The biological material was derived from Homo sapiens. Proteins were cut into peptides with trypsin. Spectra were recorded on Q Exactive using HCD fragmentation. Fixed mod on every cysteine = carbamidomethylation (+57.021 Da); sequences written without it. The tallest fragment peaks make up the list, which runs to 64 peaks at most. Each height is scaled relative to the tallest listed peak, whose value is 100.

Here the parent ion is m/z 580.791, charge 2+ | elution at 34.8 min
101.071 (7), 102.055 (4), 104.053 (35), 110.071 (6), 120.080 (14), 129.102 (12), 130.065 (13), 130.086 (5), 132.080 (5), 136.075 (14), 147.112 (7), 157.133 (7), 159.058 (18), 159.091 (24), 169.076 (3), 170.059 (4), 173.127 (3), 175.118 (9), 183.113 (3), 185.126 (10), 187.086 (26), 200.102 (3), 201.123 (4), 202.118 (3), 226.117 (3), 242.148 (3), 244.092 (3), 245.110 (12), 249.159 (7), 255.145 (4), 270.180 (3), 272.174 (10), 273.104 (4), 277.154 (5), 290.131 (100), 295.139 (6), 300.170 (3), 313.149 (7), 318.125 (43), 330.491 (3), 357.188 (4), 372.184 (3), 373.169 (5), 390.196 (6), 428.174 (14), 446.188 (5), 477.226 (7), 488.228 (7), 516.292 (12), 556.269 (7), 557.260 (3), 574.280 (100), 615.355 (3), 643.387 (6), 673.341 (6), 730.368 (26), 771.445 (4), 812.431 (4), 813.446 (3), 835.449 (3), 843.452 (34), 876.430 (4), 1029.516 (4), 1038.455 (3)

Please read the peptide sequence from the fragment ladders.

The precursor appears at m/z 580.791 with charge 2+; its neutral mass is 1159.567 Da.

With water plus a proton (19.018) as the starting point, the y ladder from the C-terminus reads:
y1 147.112: +128.094 = K
y3 390.196: +243.084 = a gap that may be D + Q, or E + N, or G + W (this step gives no order)
y4 477.226: +87.030 = S
y5 574.280: +97.054 = P
y6 673.341: +99.061 = V
y7 730.368: +57.027 = G
y8 843.452: +113.084 = L/I
Last y ion to MH+: 317.12 = a gap that may be M + W (this step gives no order)

b-ion series, N-terminus onward, starting at 1.007 (a proton):
b2 318.125: +317.118 = a gap that may be M + W (this step gives no order)
b4 488.228: +170.103 = a gap that may be A + V, or G + L/I (this step gives no order)

That gives [gap 317.118]LGVPS[gap 243.084]K; these steps do not settle the rest. L is written for L/I.

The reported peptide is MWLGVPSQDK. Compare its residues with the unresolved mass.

317.118: MW, 317.120 by calculation
243.084: QD, 243.086 by calculation
Whole peptide: calculated 1159.570 Da, measured 1159.567.

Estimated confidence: secure, 99%
Annotation:
- 101.071: immonium Q
- 104.053: immonium M
- 129.102: y1-H2O
- 130.086: y1-NH3
- 147.112: y1
- 159.091: immonium W
- 244.092: QD internal
- 245.110: y2-NH3
- 270.180: LGV internal
- 272.174: WL-CO internal
- 290.131: a2
- 295.139: PSQ-H2O internal
- 300.170: WL internal
- 313.149: PSQ internal
- 318.125: b2
- 357.188: WLG internal
- 372.184: y3-H2O
- 373.169: y3-NH3
- 390.196: y3
- 428.174: PSQD internal
- 477.226: y4
- 488.228: b4
- 556.269: y5-H2O
- 557.260: y5-NH3
- 574.280: y5
- 673.341: y6
- 730.368: y7
- 843.452: y8